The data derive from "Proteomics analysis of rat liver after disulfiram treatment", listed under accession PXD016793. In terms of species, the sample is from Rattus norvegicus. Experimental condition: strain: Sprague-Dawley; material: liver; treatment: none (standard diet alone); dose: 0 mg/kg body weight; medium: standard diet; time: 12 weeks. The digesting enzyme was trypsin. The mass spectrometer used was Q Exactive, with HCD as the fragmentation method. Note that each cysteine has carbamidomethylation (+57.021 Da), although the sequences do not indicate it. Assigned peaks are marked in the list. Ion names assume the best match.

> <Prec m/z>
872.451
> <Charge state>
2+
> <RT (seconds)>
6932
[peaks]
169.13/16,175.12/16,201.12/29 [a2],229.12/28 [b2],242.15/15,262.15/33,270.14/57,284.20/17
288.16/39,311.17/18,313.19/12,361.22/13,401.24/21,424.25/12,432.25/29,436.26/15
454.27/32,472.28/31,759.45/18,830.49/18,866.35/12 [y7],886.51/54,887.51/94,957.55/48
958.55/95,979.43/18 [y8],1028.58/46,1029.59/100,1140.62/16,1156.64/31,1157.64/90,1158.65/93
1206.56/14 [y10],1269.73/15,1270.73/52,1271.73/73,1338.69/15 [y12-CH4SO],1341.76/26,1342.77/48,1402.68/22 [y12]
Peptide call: EVIPVNILDAQEEM[Oxidation]K [fairly confident]
Modified residues: oxidation on M14
Molecular formula: C75H126N18O27S
Share of listed intensity explained: 10%
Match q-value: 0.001
Measured neutral mass: 1742.887 Da
Order taken from the database: E1-V2, P4-V5, N6-I7, D9-K15
Further peaks fit a co-eluting peptide: STVLALQAAGAQVVAVSR [z=2] - y1 175.12, y2 262.15, b3 288.16, y3 361.22, b4 401.24, y4 432.25, b5 472.28, y9 886.51, y10 957.55, y11 1028.58, y12 1156.64